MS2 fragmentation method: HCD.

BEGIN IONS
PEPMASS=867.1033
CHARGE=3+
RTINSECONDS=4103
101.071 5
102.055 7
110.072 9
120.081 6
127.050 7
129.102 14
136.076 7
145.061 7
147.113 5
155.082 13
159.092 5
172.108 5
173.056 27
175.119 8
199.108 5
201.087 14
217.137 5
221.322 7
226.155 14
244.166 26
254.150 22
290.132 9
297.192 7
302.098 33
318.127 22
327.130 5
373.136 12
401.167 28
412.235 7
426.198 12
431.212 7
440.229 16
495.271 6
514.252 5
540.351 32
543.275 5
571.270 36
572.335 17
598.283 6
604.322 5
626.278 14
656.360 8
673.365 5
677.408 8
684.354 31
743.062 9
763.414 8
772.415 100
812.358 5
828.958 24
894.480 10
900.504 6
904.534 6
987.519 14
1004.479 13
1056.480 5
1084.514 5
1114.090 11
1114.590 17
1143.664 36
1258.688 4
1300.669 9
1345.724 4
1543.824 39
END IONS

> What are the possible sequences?
GDEAPGVWMIPTSDPAANLHPAKPK
ID confidence: confident, 99%

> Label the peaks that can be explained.
772.42 is y15++ | 1543.82 is y15 | 571.27 is int(PGVWM) | 1143.66 is y11 | 302.10 is b3 | 540.35 is y5 | 684.35 is int(PGVWMI) | 401.17 is int(PTSD) | 173.06 is b2 | 244.17 is y2 | 828.96 is y16++ | 318.13 is int(WM) | 254.15 is int(PGV) | 572.34 is y11++ | 1114.59 is y21++ iso1 | 440.23 is int(PGVW) | 987.52 is y18++ | 201.09 is int(EA) | 626.28 is b7 | 226.16 is y2-H2O | 129.10 is y1-H2O | 155.08 is int(PG) | 373.14 is b4 | 1114.09 is y21++ | 894.48 is y17++ | 110.07 is H immonium | 290.13 is int(WM-CO) | 763.41 is y15-H2O++ | 677.41 is y6 | 145.06 is a2 | 102.06 is E immonium | 431.21 is int(WMI) | 297.19 is int(PAK) | 598.28 is a7 | 904.53 is y8 | 147.11 is y1 | 159.09 is W immonium | 812.36 is b8 | 199.11 is int(PT) | 673.37 is y13++ | 1056.48 is b10 | 604.32 is int(PAANLH) | 1345.72 is y13 | 1258.69 is y12

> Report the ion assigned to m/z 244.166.
Ion y2 is the peak at m/z 244.166: the last 2 residues (PK), charge 1+.

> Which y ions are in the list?
y1, y2, y5, y6, y8, y11, y12, y13, y15, y16, y17, y18 and y21.

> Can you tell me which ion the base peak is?
m/z 772.415 is labelled y15++, which refers to the last 15 residues (PTSDPAANLHPAKPK), charge 2+.